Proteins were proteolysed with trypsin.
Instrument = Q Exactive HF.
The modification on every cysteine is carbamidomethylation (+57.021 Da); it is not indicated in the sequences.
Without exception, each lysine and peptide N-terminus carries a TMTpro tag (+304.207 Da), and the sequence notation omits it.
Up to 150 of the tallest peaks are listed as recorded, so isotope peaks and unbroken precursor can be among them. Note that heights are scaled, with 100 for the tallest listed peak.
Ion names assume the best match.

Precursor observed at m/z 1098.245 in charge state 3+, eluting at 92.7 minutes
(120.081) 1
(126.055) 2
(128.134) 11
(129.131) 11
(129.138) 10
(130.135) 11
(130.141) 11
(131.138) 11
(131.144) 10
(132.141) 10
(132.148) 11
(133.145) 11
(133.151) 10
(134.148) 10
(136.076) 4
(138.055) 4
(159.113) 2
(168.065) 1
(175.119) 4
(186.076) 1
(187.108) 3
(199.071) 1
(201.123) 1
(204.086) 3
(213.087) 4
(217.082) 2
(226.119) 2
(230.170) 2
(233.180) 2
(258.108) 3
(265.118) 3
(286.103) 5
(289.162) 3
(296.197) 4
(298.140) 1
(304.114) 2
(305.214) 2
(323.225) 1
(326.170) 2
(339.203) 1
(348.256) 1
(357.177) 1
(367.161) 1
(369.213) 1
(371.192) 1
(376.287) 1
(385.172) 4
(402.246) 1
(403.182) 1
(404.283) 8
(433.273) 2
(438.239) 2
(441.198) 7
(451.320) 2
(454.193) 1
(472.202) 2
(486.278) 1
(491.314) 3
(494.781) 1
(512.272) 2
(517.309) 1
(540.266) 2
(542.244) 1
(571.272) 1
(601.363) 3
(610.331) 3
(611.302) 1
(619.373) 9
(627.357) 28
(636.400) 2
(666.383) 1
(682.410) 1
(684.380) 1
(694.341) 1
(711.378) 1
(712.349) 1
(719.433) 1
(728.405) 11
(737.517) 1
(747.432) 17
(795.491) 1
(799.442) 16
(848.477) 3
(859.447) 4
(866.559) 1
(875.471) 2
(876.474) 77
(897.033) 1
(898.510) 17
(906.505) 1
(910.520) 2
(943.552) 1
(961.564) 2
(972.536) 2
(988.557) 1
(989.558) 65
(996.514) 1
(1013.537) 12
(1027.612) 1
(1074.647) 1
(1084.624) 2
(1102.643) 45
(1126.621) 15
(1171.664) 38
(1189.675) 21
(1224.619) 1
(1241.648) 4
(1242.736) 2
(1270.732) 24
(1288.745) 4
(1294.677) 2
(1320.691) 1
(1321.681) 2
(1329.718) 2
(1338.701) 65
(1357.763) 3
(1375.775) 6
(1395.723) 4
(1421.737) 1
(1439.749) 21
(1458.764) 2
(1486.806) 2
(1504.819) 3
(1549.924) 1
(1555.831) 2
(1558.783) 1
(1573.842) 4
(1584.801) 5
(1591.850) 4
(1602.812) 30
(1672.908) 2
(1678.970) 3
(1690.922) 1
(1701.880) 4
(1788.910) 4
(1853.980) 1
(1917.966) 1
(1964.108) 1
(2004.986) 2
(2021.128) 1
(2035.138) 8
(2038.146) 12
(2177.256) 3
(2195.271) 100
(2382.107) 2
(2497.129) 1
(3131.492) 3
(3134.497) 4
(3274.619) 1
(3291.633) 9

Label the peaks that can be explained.
876.47 b5
989.56 b6
1338.70 y12
1102.64 b7
1171.66 b8-H2O
1602.81 y14
627.36 y5
1270.73 b9-H2O
1439.75 y13
1189.68 b8
747.43 b4
898.51 y8
799.44 y7
1126.62 y10
1013.54 y9
133.15 tag reporter
128.13 tag reporter
132.15 tag reporter
728.41 y6
129.13 tag reporter
130.14 tag reporter
131.14 tag reporter
130.14 tag reporter
133.15 tag reporter
129.14 tag reporter
132.14 tag reporter
134.15 tag reporter
131.14 tag reporter
619.37 b3
404.28 b1
441.20 int PDID
1375.78 b10
1584.80 y14-H2O
286.10 int SES-H2O
213.09 int PD
1241.65 y11
1573.84 b12-H2O
1288.75 b9
136.08 immonium Y
1701.88 y15
1788.91 y16
175.12 y1
1591.85 b12
859.45 b5-NH3
610.33 y5-NH3
848.48 a5
491.31 b2
187.11 int SV
1357.76 b10-H2O
258.11 int QE
601.36 b3-H2O
289.16 y2
265.12 int YT
1504.82 b11
1672.91 b13-H2O
159.11 int SV-CO
1321.68 y12-NH3
1084.62 b7-H2O
1486.81 b11-H2O
217.08 int SE
326.17 int PDI
305.21 whole tag
972.54 b6-NH3
961.56 a6
540.27 int PDIDV
2004.99 y18
226.12 int PQ
304.11 int SES
1320.69 y12-H2O
199.07 int SE-H2O
402.25 y3
1074.65 a7
1224.62 y11-NH3
611.30 int PDIDVA
1421.74 y13-H2O
711.38 y6-NH3
403.18 int SVSE
201.12 int LS
1853.98 b14
1690.92 b13
719.43 a4
1917.97 y17
339.20 int PQI
996.51 y9-NH3
369.21 int VATP
371.19 int QEL
376.29 a1

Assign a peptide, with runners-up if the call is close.
VSQQELLSVSESVYTPDIDVATPQINR
Estimated probability: 0.99
Other contenders: nothing close